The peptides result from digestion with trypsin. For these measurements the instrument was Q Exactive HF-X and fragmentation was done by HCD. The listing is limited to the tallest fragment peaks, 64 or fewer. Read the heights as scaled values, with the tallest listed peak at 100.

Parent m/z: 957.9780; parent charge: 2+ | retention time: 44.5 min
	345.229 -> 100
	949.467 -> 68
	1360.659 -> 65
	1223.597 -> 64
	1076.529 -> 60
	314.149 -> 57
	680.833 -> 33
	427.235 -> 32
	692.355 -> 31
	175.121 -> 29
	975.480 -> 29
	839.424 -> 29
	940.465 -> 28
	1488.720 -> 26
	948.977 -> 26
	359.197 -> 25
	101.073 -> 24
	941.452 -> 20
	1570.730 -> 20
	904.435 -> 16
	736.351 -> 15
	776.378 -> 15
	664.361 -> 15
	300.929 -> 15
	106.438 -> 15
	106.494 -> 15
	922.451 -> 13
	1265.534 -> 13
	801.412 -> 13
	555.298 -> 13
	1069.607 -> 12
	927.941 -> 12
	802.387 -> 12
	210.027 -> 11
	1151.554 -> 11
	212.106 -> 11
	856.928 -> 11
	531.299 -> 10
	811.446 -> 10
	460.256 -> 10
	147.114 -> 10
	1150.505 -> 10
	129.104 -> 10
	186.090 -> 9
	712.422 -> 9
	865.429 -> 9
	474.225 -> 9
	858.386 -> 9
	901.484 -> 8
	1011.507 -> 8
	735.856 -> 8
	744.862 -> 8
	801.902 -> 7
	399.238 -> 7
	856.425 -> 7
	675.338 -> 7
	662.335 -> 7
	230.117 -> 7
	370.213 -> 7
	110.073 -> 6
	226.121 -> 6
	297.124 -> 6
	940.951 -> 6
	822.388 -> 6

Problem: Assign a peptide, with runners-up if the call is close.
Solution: ANQLQHFTAQNMADGLR - 0.99

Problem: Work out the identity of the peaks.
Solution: [(345.229, "y3"), (949.467, "precursor-NH3^2"), (1360.659, "y12"), (1223.597, "y11"), (1076.529, "y10"), (314.149, "b3"), (680.833, "y12^2"), (427.235, "b4"), (692.355, "b6"), (175.121, "y1"), (975.480, "y9"), (839.424, "b7"), (940.465, "b8"), (1488.720, "y13"), (948.977, "precursor-H2O^2"), (101.073, "immonium Q"), (1570.730, "b14"), (904.435, "y8"), (736.351, "y13-NH3^2"), (776.378, "y7"), (664.361, "a6"), (922.451, "y16^2"), (801.412, "y14^2"), (555.298, "b5"), (856.928, "y15-NH3^2"), (531.299, "y5"), (460.256, "y4"), (186.090, "b2"), (865.429, "y15^2"), (1011.507, "b9"), (735.856, "y13-H2O^2"), (744.862, "y13^2"), (399.238, "a4"), (856.425, "y15-H2O^2"), (662.335, "y6"), (370.213, "int(QLQ)"), (110.073, "immonium H"), (297.124, "b3-NH3")]

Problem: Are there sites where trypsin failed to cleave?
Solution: The peptide contains none.